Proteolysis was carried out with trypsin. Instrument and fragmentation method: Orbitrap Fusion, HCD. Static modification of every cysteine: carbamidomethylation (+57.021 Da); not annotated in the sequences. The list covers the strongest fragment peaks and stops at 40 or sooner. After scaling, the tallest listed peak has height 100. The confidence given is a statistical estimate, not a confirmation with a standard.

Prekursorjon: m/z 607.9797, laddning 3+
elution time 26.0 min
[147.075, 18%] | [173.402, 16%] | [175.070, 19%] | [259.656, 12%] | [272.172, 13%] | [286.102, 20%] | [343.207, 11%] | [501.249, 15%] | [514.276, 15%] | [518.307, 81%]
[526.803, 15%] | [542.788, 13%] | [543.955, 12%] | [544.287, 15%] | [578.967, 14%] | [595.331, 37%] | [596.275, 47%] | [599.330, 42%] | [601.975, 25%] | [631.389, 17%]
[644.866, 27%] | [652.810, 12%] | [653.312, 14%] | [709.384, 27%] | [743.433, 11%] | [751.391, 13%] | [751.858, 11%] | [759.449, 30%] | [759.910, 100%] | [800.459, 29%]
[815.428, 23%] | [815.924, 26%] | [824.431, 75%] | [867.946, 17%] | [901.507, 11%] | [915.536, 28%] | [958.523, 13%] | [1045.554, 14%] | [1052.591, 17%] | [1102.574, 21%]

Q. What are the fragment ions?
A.
518.307: y(4)
259.656: y(4)++
631.389: y(5)
759.449: y(6)
915.536: y(8)
1052.591: y(9)
526.803: y(9)++
595.331: y(10)++
644.866: y(11)++
709.384: y(12)++
759.910: y(13)++
824.431: y(14)++
867.946: y(15)++
578.967: y(15)+++
175.070: b(2)
596.275: b(11)++
652.810: b(12)++
751.391: y(13)-NH3++
815.428: y(14)-H2O++
815.924: y(14)-NH3++
286.102: b(3)-H2O
147.075: a(2)
601.975: p-H2O+++
653.312: b(12)++ isotope

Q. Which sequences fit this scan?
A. SSETEVHHGVQIPVFR (99%)
Probable co-eluting peptide: IGSGTGSSLLAPR (2+), giving y(2) 272.172, y(3) 343.207, y(7) 743.433, y(8) 800.459, y(9) 901.507, y(10) 958.523, y(11) 1045.554, y(12) 1102.574